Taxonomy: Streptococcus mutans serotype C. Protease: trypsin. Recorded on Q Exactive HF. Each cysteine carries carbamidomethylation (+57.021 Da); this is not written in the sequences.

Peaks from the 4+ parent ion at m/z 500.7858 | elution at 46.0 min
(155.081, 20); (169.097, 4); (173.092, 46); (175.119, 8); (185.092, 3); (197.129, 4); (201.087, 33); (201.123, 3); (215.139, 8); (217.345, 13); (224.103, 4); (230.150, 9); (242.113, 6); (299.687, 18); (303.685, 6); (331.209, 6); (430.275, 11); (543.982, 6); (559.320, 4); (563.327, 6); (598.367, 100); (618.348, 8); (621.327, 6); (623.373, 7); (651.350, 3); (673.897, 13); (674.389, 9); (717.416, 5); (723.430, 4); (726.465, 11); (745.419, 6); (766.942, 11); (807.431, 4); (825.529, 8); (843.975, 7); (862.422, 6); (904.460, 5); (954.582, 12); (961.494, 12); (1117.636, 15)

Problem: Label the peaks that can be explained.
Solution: 598.367 [y6], 173.092 [a2], 201.087 [b2], 155.081 [int. GP], 299.687 [y6(2+)], 1117.636 [y10], 673.897 [y12(2+)], 954.582 [y9], 766.942 [y14(2+)], 430.275 [y4], 726.465 [y7], 230.150 [int. TK], 175.119 [y1], 825.529 [y8], 843.975 [y16(2+)], 623.373 [y11(2+)], 543.982 [y15(3+)], 242.113 [int. GPS], 331.209 [y3], 169.097 [int. PA], 723.430 [y13(2+)], 224.103 [int. GPS-H2O], 559.320 [y10(2+)], 185.092 [int. PS], 201.123 [int. VT]

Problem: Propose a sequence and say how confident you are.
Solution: AEIGPSVTKYEVKPAVGVR
Confidence in the match: secure, 99%

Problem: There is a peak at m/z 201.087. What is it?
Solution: The signal at m/z 201.087 is annotated b2: the first 2 residues (AE), charge 1+.